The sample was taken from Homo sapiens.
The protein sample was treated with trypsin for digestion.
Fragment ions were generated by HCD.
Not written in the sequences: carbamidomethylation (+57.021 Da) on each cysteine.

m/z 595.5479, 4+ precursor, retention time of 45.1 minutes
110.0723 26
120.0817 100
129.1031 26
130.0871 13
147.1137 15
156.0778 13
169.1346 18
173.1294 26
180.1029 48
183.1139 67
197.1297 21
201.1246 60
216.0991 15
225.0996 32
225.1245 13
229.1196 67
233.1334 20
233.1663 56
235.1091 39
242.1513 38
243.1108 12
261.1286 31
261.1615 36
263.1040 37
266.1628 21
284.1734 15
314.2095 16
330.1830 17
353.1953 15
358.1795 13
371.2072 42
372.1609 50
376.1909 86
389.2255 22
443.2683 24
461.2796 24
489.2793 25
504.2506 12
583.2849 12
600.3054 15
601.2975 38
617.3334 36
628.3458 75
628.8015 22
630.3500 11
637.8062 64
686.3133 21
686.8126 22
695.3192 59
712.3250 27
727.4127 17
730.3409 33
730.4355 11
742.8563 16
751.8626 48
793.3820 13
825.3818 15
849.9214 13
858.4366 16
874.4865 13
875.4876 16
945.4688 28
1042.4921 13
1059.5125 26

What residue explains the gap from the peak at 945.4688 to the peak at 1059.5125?
For a gap of 114.0437, the match is asparagine (N), with residue mass 114.0429.

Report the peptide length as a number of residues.
The peptide has 20 residues.

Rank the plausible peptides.
LDFLQLM[Oxidation]IDSQNSKETESHK, very high, 99%

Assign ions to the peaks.
147.11 [y1], 284.17 [y2], 371.21 [y3], 601.30 [y5], 730.34 [y6], 858.44 [y7], 945.47 [y8], 1059.51 [y9], 637.81 [y11++], 695.32 [y12++], 751.86 [y13++], 825.38 [y14++], 229.12 [b2], 376.19 [b3], 617.33 [b5], 129.10 [y1-H2O], 130.09 [y1-NH3], 266.16 [y2-H2O], 353.20 [y3-H2O], 583.28 [y5-H2O], 712.33 [y6-H2O], 1042.49 [y9-NH3], 628.80 [y11-H2O++], 686.31 [y12-H2O++], 686.81 [y12-NH3++], 742.86 [y13-H2O++], 793.38 [y14-CH4SO++], 358.18 [b3-H2O], 600.31 [b5-NH3], 201.12 [a2], 216.10 [SQ internal], 225.10 [SH internal], 233.13 [LM[Oxidation]-CO internal], 233.17 [FL-CO internal], 235.11 [DF-CO internal], 242.15 [LQ internal], 243.11 [QN internal], 261.13 [LM[Oxidation] internal], 261.16 [FL internal], 263.10 [DF internal], 504.25 [DFLQ internal], 110.07 [immonium H], 120.08 [immonium F]

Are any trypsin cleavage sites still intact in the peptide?
After K14; 1 in total.

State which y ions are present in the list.
y1, y2, y3, y5, y6, y7, y8, y9, y11, y12, y13 and y14.